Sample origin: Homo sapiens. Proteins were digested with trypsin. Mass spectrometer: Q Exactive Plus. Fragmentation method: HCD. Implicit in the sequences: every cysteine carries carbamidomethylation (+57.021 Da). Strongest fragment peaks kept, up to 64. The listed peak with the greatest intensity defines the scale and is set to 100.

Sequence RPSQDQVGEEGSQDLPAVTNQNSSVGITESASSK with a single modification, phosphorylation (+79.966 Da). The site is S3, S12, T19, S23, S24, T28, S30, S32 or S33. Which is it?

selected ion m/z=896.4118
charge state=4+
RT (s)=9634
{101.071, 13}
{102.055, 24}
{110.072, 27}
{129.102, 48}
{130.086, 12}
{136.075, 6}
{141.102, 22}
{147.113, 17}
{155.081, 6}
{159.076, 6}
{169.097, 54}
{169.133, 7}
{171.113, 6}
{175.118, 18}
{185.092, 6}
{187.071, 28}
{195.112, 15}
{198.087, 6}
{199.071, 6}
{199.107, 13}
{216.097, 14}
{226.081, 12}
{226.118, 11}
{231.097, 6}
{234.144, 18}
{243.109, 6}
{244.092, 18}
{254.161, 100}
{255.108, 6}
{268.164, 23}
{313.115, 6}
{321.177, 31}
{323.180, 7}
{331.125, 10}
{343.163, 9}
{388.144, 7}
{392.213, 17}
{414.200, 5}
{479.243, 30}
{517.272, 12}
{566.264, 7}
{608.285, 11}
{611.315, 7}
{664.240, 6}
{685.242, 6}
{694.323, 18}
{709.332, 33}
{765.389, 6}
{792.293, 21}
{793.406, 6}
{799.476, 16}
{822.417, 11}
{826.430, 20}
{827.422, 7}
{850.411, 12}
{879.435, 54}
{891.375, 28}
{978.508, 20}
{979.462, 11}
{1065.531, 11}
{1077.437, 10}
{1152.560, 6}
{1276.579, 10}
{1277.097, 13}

With the modification at S3, the peptide reads RPS[+79.9663]QDQVGEEGSQDLPAVTNQNSSVGITESASSK. ion(s): b6 at 792.293, b7 at 891.375 and b9 at 1077.437 | fits: S3 | does not fit: S12. Evidence: b6 at 792.293, b7 at 891.375 and b9 at 1077.437. Fits S3. Does not fit T19. S3 accounts for b6 at 792.293, b7 at 891.375 and b9 at 1077.437, which S23 cannot do.

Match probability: 99%
Identified fragments: 101.071 imm Q; 102.055 imm E; 129.102 y1-H2O; 130.086 y1-NH3; 141.102 internal PA-CO; 147.113 y1; 159.076 internal SA; 169.097 internal PA; 171.113 internal AV; 187.071 internal GE; 198.087 internal SQ-H2O; 216.097 internal SQ; 231.097 internal TE; 234.144 y2; 243.109 internal NQ; 244.092 internal QD; 254.161 b2; 268.164 internal PAV; 313.115 internal SQD-H2O; 321.177 y3; 323.180 b3-H3PO4; 331.125 internal SQD; 388.144 b6-NH3(2+); 392.213 y4; 414.200 internal QVGE; 479.243 y5; 566.264 b5-H3PO4; 608.285 y6; 611.315 internal PAVTNQ; 664.240 b5; 694.323 b6-H3PO4; 709.332 y7; 792.293 b6; 793.406 b7-H3PO4; 822.417 y8; 850.411 b8-H3PO4; 879.435 y9; 891.375 b7; 978.508 y10; 979.462 b9-H3PO4; 1065.531 y11; 1077.437 b9; 1152.560 y12